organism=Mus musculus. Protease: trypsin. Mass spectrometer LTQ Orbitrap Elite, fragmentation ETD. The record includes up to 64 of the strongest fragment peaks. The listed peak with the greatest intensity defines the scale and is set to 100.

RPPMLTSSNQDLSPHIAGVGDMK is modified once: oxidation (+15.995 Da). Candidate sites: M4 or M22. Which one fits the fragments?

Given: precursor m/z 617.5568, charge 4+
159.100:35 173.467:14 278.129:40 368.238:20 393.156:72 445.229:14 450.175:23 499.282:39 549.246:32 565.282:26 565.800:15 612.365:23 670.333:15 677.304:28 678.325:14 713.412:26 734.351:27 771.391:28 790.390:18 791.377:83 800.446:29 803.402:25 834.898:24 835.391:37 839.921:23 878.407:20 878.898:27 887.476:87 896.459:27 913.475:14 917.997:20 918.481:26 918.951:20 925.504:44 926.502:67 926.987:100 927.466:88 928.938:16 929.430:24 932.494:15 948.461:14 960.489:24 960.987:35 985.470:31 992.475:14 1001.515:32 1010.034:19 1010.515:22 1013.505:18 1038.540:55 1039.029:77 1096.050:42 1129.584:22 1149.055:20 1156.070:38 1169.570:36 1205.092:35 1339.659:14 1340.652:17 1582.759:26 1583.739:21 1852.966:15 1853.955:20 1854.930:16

The modification is assigned to M22: RPPMLTSSNQDLSPHIAGVGDM(+15.99)K. The fragment evidence, z3 at 393.156, z15^2 at 791.377 and c8 at 887.476, agrees with M22 but not with M4.

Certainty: firm
Interpreted peaks: {"z2": 278.129, "z3": 393.156, "z4": 450.175, "z5": 549.246, "z7": 677.304, "z8": 790.390, "z13": 1339.659, "z13^2": 670.333, "z14^2": 734.351, "z15^2": 791.377, "z16^2": 834.898, "z17^2": 878.407, "z18^2": 928.938, "z19^2": 985.470, "c3": 368.238, "c4": 499.282, "c5": 612.365, "c6": 713.412, "c7": 800.446, "c8": 887.476, "c9": 1001.515, "c10": 1129.584, "c14^2": 771.391, "c15^2": 839.921, "c16^2": 896.459, "c18^2": 960.489, "c19^2": 1010.034, "c20^2": 1038.540, "c21^2": 1096.050, "c22^2": 1169.570, "z13+H": 1340.652, "z15+H": 1582.759, "c18^2+i": 960.987}